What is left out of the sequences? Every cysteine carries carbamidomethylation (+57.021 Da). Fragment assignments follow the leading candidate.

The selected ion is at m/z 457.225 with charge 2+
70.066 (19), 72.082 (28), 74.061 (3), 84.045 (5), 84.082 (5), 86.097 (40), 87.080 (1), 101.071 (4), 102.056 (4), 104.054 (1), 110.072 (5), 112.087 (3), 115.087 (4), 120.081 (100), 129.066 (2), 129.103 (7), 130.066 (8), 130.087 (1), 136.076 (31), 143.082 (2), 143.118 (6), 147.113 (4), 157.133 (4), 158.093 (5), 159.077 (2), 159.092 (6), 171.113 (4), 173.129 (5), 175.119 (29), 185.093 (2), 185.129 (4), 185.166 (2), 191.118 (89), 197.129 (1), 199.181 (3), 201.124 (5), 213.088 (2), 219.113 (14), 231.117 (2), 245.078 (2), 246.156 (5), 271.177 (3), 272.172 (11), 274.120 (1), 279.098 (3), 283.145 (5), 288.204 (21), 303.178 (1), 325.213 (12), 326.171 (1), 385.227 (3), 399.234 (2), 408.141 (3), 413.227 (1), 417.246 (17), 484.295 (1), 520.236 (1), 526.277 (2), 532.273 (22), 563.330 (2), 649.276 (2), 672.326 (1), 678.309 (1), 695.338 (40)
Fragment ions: y1 +R (175.119) | y2 +L (288.204) | y3 +E (417.246) | y4 +D (532.273) | y5 +Y (695.338) | b2 +AF (219.113) | y1-NH3 (158.093) | y2-NH3 (271.177) | y3-H2O (399.234) | y5-NH3 (678.309) | a2 (191.118) | internal DE (245.078) | internal YD (279.098) | internal YDE (408.141) | immonium E-H2O (84.045) | immonium L/I (86.097) | immonium E (102.056) | immonium R-NH3 (112.087) | immonium F (120.081) | immonium Y (136.076)
First choice: AFYDELR
Posterior probability: 0.99
Not ruled out: none
Calculated mass: 912.4341 Da; Backbone bonds with an ion: 5 of 6; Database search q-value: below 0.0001; Taxon: Frankia alni; Observed mass: 912.435 Da; Stretches of unproven order: A1-F2

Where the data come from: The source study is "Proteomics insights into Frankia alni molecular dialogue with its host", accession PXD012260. Sample source (organism): Frankia alni ACN14a. The sample: strain: ACN14a. Enzyme: trypsin. Acquired on Q Exactive.